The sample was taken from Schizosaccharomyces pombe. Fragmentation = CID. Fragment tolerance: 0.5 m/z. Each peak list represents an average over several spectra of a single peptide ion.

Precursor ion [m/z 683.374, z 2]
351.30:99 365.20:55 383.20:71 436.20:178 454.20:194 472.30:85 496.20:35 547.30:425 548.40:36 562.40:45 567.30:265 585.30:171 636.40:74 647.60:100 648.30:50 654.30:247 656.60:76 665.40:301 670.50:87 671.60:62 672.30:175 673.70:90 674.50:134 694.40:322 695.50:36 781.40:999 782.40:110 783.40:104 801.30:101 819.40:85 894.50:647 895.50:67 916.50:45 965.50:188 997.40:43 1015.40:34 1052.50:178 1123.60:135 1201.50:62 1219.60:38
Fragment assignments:
351.30  y3
547.30  y5
694.40  y6
781.40  y7
894.50  y8
965.50  y9
1052.50  y10
1123.60  y11
562.40  y11++
472.30  b5
585.30  b6
672.30  b7
819.40  b8
916.50  b9
1015.40  b10
383.20  b4-H2O
454.20  b5-H2O
567.30  b6-H2O
654.30  b7-H2O
801.30  b8-H2O
997.40  b10-H2O
1201.50  b12-H2O
674.50  precursor-H2O++
548.40  y5 iso1
695.50  y6 iso1
782.40  y7 iso1
895.50  y8 iso1
Proposed sequence: ELASALSFPVGFK - near certain, 99%
Chemical formula: C65H100N14O18; Calculated monoisotopic mass: 1364.7340 Da; Protein's organism: Schizosaccharomyces pombe; Residues whose order the peaks leave open: E1-L2, G11-K13